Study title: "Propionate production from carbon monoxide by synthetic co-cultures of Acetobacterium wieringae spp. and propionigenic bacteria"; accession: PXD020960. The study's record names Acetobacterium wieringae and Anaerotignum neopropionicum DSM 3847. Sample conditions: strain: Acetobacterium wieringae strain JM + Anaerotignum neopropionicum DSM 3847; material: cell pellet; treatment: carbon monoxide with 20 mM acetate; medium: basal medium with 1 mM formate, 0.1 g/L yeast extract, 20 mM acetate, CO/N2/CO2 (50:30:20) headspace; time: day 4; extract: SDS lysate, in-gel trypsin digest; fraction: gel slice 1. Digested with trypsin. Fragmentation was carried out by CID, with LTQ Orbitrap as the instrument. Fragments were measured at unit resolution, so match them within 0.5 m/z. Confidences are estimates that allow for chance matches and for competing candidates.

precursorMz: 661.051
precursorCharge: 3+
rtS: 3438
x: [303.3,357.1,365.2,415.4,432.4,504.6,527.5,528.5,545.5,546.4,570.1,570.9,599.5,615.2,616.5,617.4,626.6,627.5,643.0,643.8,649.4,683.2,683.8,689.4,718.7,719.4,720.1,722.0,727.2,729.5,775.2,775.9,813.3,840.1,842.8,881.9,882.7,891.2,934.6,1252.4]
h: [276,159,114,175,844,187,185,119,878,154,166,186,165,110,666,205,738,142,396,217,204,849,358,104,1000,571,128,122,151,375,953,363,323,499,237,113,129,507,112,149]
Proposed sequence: ISGVSPADISVLLIALEQR
Assignment confidence: firm, 99%
Chemical formula: C88H153N23O28; Cleavages seen: 9 of 18; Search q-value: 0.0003; Order not fixed by the main ion series: G3-V4, S5-L12, Q18-R19
Annotation:
y4	545.5
y3	432.4
y5	616.5
y17²⁺	891.2
b17²⁺	840.1
y6	729.5
b16²⁺	775.9
b14²⁺	683.8
y15²⁺	813.3
y2	303.3
y7	842.8
y5 isotope	617.4
y4-H2O	527.5
y3-NH3	415.4
y5-NH3	599.5
y4 isotope	546.4
y18²⁺	934.6